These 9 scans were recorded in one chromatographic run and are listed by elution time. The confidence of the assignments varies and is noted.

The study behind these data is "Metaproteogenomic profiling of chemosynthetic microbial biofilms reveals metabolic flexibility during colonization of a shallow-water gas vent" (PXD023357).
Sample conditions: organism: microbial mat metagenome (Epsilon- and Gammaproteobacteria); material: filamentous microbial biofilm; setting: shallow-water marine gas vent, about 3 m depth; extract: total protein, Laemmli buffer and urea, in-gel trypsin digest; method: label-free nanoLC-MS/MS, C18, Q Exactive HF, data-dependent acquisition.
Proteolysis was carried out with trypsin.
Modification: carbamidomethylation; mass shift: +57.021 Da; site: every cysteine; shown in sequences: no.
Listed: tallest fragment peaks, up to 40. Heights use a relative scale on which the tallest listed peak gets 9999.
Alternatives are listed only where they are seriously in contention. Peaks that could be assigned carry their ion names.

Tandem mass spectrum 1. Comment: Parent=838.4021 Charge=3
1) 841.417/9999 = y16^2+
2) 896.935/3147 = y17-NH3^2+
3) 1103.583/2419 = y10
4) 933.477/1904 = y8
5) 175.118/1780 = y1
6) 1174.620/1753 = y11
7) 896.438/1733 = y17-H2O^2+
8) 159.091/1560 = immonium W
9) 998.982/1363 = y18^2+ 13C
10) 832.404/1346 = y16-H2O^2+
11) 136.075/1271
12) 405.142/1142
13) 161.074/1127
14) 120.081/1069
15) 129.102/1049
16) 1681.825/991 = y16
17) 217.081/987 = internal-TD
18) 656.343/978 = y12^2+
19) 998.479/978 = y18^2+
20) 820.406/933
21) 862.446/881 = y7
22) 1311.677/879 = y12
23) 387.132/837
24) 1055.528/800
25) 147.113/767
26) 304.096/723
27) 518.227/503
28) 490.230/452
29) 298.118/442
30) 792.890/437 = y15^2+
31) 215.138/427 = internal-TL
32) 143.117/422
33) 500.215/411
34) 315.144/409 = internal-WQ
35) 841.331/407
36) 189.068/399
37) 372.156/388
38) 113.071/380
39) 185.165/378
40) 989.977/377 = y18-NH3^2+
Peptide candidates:
- GDETLWQPGTDHAGIATQMVVER picked at isotope +2 (55%)
- GDETLWQ[+0.9840]PGTDHAGIATQMVVER picked at isotope +1 (35%)
The extra dalton could be deamidation or an isotope peak.

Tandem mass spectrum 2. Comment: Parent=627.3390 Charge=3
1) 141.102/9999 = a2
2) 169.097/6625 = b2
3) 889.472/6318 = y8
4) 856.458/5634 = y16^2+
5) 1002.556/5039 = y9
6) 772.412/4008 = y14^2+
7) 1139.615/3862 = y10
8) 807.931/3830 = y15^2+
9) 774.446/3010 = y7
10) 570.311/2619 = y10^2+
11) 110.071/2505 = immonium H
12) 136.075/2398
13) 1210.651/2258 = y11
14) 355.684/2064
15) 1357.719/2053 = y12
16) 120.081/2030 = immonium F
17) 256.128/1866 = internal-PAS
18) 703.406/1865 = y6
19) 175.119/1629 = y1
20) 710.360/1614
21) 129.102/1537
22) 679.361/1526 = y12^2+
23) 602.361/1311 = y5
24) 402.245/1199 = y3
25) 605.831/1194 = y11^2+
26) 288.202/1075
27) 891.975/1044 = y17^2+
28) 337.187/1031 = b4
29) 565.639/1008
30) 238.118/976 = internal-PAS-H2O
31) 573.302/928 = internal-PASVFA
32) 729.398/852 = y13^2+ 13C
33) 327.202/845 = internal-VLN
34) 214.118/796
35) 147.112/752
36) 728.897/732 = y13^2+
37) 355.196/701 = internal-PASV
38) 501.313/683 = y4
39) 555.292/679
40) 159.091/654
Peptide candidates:
- PAPASVFAHLDATTVLNR (99%)
Modified residues: none
Share of listed intensity explained: 86%
Termini: one end was not made by the enzyme
Order not fixed by the main ion series: L16-N17

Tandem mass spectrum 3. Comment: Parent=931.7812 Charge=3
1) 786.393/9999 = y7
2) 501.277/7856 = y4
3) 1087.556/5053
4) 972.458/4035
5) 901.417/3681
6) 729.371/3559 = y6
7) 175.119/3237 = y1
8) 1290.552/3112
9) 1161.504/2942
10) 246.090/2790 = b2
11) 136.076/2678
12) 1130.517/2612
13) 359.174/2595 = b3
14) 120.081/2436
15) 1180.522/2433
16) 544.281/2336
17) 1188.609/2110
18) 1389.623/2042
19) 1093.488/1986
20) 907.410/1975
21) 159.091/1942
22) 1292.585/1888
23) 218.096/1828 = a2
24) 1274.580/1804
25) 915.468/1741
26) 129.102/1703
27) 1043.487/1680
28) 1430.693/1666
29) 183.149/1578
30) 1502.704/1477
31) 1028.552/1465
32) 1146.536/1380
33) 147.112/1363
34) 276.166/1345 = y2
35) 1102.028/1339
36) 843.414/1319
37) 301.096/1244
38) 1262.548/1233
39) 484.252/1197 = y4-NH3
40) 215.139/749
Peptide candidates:
- NMITGAAQM[+15.9949]DGAILVCSAANGPMPQTR picked at isotope +2 (75%)
- something unlisted (25%)

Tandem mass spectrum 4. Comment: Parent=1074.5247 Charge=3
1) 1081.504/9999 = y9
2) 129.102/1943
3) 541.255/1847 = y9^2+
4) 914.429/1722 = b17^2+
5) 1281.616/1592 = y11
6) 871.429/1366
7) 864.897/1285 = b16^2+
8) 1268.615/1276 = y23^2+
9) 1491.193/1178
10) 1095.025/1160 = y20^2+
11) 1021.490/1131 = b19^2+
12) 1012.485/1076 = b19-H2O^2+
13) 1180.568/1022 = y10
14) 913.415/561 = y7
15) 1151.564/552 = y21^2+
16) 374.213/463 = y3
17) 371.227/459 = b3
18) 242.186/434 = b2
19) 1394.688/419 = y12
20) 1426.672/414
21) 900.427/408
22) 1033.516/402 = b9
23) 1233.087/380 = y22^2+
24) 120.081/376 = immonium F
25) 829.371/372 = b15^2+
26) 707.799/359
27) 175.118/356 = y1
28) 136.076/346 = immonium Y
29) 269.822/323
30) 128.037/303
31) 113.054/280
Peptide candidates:
- LKEDAEAYLGETVTDAVITVPAYFNDAQR with a sodium ion in place of a proton (+21.982 Da); the site is not settled (90%)

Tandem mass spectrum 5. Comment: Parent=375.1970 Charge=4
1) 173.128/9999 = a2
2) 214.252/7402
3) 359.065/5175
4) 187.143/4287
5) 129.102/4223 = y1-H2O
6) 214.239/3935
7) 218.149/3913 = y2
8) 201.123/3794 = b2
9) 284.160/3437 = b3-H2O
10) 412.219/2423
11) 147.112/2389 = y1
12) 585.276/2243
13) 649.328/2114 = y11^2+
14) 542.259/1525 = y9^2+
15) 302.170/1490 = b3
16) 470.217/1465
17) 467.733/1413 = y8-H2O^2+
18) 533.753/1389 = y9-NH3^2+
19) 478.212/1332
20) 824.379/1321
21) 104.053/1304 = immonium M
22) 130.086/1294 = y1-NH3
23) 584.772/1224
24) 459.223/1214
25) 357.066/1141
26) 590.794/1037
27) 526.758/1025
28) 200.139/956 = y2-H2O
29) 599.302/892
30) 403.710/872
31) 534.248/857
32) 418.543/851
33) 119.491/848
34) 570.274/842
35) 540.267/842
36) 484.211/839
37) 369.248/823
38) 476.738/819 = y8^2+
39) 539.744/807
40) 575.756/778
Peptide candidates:
- TVTLMELINNIAK plus a calcium ion in place of two protons (+37.947 Da), site not determined (90%)

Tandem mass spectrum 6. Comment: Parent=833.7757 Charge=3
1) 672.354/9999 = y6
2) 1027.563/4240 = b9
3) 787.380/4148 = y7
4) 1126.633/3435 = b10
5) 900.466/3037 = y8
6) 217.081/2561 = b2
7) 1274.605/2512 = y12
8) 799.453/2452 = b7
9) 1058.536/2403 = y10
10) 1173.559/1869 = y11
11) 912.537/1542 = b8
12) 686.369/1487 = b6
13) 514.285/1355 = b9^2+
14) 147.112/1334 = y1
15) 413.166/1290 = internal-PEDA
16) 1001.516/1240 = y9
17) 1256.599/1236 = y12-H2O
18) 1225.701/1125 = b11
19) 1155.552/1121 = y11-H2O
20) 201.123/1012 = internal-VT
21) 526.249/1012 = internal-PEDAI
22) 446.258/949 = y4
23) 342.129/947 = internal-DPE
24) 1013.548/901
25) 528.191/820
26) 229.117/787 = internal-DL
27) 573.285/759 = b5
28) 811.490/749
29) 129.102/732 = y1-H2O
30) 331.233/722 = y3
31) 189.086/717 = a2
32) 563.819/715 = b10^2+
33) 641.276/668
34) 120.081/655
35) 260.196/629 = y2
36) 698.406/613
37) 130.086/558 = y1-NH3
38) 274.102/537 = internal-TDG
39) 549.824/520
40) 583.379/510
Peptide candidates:
- TDLDKLILN[+0.9840]VVTDGTLDPEDAIK (99%)
Modified residues: deamidation on N9
Share of listed intensity explained: 91%
Order not fixed by the main ion series: T1-D2, L3-K5, P18-E19

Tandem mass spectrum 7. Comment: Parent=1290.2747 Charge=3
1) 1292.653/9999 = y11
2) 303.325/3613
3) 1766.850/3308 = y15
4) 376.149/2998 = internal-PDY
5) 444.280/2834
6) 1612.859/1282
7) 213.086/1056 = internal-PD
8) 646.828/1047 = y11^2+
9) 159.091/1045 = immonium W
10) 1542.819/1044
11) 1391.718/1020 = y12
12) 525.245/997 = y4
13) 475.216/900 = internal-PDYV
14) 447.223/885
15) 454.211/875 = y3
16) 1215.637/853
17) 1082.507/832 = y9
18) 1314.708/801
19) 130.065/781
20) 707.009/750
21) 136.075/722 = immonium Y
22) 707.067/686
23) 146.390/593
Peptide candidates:
- AKQYN[+0.9840]AGVQDYRQTYWQPDYVPLDTDLLACFK picked at isotope +1 (25%)
- AKQYNAGVQDYRQTYWQPDYVPLDTDLLACFK picked at isotope +2 (10%)
- AKQ[+0.9840]YNAGVQDYRQTYWQPDYVPLDTDLLACFK picked at isotope +1 (5%)
- AKQYNAGVQDYRQ[+0.9840]TYWQPDYVPLDTDLLACFK picked at isotope +1 (5%)
- something unlisted (55%)
The extra dalton could be deamidation or an isotope peak.

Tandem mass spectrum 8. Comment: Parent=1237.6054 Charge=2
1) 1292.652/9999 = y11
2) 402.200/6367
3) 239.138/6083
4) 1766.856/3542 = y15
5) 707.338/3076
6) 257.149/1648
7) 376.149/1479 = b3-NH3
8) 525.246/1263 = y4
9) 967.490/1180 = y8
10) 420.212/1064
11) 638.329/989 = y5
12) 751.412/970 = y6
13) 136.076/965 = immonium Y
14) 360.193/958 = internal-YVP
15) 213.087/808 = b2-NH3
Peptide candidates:
- QTYWQPDYVPLDTDLLACFK picked at isotope +1 (80%)
- Q[+0.9840]TYWQPDYVPLDTDLLACFK (10%)
The extra dalton could be deamidation or an isotope peak.

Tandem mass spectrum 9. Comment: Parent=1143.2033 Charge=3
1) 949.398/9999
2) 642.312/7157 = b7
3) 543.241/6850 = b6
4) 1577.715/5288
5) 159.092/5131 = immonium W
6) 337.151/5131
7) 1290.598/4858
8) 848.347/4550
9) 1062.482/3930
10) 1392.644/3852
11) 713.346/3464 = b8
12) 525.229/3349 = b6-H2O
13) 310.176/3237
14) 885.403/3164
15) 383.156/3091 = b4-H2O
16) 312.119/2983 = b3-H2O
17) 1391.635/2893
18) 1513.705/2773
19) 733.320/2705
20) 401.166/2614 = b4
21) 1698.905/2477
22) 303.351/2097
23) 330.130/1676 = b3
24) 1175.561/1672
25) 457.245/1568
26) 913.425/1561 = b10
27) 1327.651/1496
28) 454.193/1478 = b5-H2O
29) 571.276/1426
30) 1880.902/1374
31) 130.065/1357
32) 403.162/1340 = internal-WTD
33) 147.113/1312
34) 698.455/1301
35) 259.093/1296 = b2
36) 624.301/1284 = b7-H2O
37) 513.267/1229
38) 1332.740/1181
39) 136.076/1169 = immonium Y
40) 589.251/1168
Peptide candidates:
- EEAAAAVAAESSTGTWTTVWTDLLTDMDYYR picked at isotope +3 (60%)
- something unlisted (40%)